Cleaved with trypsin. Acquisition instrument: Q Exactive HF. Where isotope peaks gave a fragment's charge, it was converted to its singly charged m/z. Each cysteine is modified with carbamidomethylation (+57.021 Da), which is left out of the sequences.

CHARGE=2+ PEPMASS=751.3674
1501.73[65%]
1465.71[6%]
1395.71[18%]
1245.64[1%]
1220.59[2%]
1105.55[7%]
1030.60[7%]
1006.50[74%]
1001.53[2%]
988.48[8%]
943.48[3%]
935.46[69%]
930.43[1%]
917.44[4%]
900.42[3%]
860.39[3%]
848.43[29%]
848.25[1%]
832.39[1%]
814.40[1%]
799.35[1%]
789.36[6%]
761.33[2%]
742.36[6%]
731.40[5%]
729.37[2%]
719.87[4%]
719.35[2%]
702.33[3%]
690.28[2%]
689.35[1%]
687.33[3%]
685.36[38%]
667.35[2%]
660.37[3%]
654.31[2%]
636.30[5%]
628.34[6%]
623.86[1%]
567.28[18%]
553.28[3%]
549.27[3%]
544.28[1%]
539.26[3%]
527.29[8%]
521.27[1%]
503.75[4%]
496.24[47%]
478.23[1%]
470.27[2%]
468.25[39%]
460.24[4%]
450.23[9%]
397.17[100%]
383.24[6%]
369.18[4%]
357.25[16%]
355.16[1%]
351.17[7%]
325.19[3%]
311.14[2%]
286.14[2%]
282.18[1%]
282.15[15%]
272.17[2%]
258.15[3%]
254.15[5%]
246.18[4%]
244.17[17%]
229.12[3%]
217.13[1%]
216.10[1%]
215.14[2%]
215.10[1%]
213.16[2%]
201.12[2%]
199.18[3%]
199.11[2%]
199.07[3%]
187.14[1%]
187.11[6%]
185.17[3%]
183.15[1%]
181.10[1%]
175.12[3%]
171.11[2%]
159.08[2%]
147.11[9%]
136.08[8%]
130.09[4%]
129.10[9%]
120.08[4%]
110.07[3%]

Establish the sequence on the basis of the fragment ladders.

Precursor neutral mass is 1500.720 Da (m/z 751.3674, charge state 2+).

y ladder, read from the C-terminal end, beginning with water plus a proton (19.018):
y1 147.11: +128.09 = K
y2 246.18: +99.07 = V
y3 383.24: +137.06 = H
y4 470.27: +87.03 = S
y5 527.29: +57.02 = G
y6 628.34: +101.05 = T
y7 685.36: +57.02 = G
y8 848.43: +163.07 = Y
y9 935.46: +87.03 = S
y10 1006.50: +71.04 = A
y11 1105.55: +99.05 = V
y12 1220.59: +115.04 = D
Whole peptide (MH+) minus the last y ion: 281.14 = a gap, left open

b fragments, read from the N-terminus, starting with one proton (1.007):
b? 282.15: +281.14 = a gap, left open
b? 397.17: +115.02 = D
b? 496.24: +99.07 = V
b? 567.28: +71.04 = A
b? 654.31: +87.03 = S

These steps get as far as <gap 281.14>DVASYGTGSHVK, leaving the gaps open.

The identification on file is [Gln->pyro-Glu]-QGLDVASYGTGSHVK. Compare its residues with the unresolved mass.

281.14 = [Gln->pyro-Glu]-QGL (calculated 281.138)
Calculated mass 1500.721 Da; observed 1500.720 Da.

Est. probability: 0.99
Assigned peaks: 397.17 -> b4 | 1006.50 -> y10 | 935.46 -> y9 | 1501.73 -> parent | 496.24 -> b5 | 468.25 -> a5 | 685.36 -> y7 | 848.43 -> y8 | 567.28 -> b6 | 282.15 -> b3 | 147.11 -> y1 | 129.10 -> y1-18 | 988.48 -> y10-18 | 527.29 -> y5 | 136.08 -> imm. Y | 1105.55 -> y11 | 628.34 -> y6 | 742.36 -> parent-18^2+ | 187.11 -> int DV-28 | 383.24 -> y3 | 636.30 -> b7-18 | 254.15 -> a3 | 369.18 -> a4 | 246.18 -> y2 | 503.75 -> y10^2+ | 130.09 -> y1-17 | 917.44 -> y9-18 | 110.07 -> imm. H | 553.28 -> y11^2+ | 258.15 -> int VAS | 229.12 -> int LD | 549.27 -> b6-18 | 171.11 -> int GL | 667.35 -> y13^2+ | 654.31 -> b7 | 470.27 -> y4 | 159.08 -> int AS | 201.12 -> int LD-28 | 286.14 -> int GLD | 1220.59 -> y12 | 544.28 -> y11-18^2+ | 215.10 -> int DV | 478.23 -> b5-18 | 216.10 -> int GTG